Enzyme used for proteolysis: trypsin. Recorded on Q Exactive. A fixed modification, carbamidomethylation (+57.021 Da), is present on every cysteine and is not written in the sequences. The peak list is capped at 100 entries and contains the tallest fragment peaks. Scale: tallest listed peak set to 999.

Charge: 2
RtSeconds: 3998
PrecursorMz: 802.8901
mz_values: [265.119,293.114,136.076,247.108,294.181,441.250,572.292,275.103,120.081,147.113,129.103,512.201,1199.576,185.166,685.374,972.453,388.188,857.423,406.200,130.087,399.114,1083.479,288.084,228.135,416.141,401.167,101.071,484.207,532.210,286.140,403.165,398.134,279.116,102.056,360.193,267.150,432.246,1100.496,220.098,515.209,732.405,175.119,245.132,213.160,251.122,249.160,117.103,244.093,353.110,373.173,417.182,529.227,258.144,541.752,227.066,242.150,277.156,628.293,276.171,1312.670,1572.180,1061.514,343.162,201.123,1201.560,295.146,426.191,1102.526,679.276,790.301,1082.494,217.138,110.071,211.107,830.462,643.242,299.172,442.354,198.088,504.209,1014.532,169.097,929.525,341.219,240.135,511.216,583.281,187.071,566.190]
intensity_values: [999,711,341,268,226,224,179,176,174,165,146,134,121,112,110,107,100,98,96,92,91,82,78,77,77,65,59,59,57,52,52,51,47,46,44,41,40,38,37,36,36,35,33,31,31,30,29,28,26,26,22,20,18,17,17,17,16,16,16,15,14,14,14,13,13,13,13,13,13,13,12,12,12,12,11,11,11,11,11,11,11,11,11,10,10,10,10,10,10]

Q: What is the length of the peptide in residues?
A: The peptide is 13 residues long.

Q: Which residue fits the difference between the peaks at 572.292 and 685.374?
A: The peaks are 113.082 apart, matching leucine or isoleucine (L/I) with residue mass 113.084.

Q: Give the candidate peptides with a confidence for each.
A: EYIVQDGDIMFFK (prob. 0.99)

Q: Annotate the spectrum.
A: {"y1": 147.113, "y2": 294.181, "y3": 441.250, "y4": 572.292, "y5": 685.374, "y7": 857.423, "y8": 972.453, "y10": 1199.576, "y11": 1312.670, "b2": 293.114, "b3": 406.200, "y1-H2O": 129.103, "y1-NH3": 130.087, "y2-H2O": 276.171, "y2-NH3": 277.156, "y9-H2O": 1082.494, "y9-NH3": 1083.479, "y9-H2O++": 541.752, "b2-H2O": 275.103, "b3-H2O": 388.188, "a1": 102.056, "a2": 265.119, "internal IV-CO": 185.166, "internal IV": 213.160, "internal IM-CO": 217.138, "internal VQ": 228.135, "internal QD": 244.093, "internal IM": 245.132, "internal MF-CO": 251.122, "internal FF-CO": 267.150, "internal MF": 279.116, "internal GDI": 286.140, "internal DGD": 288.084, "internal FF": 295.146, "internal IVQ": 341.219, "internal VQD": 343.162, "internal DGDI": 401.167, "internal QDGD": 416.141, "internal GDIM": 417.182, "Imm-Q": 101.071, "Imm-F": 120.081, "Imm-Y": 136.076}

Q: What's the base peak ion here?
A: The peak at m/z 265.119 comes from a2, that is, the first 2 residues (EY), charge 1+, minus CO.